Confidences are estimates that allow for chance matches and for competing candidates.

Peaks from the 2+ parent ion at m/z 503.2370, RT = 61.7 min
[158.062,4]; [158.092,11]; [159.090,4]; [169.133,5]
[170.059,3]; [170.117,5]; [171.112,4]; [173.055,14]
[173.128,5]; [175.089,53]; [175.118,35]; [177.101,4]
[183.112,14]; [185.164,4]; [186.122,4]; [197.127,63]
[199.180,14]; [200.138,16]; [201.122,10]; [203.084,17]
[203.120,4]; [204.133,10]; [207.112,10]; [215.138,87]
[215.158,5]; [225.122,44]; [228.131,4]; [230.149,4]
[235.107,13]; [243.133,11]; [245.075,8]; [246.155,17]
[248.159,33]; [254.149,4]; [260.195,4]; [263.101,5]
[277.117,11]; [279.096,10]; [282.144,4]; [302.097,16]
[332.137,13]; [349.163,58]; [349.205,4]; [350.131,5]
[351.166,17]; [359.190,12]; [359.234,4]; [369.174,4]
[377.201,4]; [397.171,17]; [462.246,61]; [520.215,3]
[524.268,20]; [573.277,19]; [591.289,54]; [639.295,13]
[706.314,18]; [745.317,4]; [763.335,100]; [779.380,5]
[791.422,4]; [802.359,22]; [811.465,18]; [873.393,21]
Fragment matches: {"175.118": "y_1 +R", "246.155": "y_2 +A", "349.163": "y_3 +C", "462.246": "y_4 +L", "591.289": "y_5 +E", "706.314": "y_6 +D", "763.335": "y_7 +G", "243.133": "b_2 +EL", "158.092": "y_1-NH3", "332.137": "y_3-NH3", "573.277": "y_5-H2O", "225.122": "b_2-H2O", "282.144": "b_3-H2O", "397.171": "b_4-H2O", "639.295": "b_6-H2O", "215.138": "a_2", "171.112": "internal LG", "173.055": "internal GD", "245.075": "internal DE", "302.097": "internal GDE"}
What it could be:
* ELGDELCAR (near certain, 99%)
Formula: C40H68N12O16S
Theoretical neutral mass: 1004.4597 Da
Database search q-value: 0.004
Residues whose order the peaks leave open: E1-L2

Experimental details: Digestion: trypsin. Source instrument: Q Exactive.